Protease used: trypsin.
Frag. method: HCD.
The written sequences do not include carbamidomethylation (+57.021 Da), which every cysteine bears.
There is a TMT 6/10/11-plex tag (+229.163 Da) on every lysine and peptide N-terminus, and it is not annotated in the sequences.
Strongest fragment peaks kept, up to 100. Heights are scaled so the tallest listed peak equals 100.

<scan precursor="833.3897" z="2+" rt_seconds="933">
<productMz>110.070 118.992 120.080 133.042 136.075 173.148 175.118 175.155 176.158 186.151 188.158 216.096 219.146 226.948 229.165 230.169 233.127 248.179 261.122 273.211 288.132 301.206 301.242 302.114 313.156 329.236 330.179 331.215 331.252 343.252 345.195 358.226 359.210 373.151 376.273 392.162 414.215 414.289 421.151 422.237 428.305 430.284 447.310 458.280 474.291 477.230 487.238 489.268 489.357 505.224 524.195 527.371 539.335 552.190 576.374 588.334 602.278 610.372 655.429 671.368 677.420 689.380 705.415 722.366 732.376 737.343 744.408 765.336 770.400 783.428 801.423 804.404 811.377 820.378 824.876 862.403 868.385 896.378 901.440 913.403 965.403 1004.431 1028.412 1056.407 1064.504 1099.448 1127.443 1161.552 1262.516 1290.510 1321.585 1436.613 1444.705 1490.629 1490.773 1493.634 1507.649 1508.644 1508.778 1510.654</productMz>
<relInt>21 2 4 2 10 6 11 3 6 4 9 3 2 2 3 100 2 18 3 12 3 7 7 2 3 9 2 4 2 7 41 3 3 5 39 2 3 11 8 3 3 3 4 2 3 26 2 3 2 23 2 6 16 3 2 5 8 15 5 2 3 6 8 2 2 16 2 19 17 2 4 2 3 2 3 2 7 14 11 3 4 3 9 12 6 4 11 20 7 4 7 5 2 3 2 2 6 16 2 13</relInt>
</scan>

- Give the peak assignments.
  - 133.042: C(cam) immonium
- 136.075: Y immonium
- 230.169: tag ion
- 345.195: b1
- 376.273: y1
- 392.162: int(PYM)
- 421.151: int(CPY)
- 477.230: a2
- 505.224: b2
- 539.335: y2
- 552.190: int(CPYM)
- 602.278: b3
- 610.372: y3
- 737.343: a4
- 765.336: b4
- 770.400: y4
- 824.876: prec-NH3++
- 868.385: a5
- 896.378: b5
- 901.440: y5
- 1028.412: a6
- 1056.407: b6
- 1064.504: y6
- 1099.448: a7
- 1127.443: b7
- 1161.552: y7
- 1262.516: a8
- 1290.510: b8
- 1321.585: y8

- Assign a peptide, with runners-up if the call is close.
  {"DCPYMCAYK": 0.99}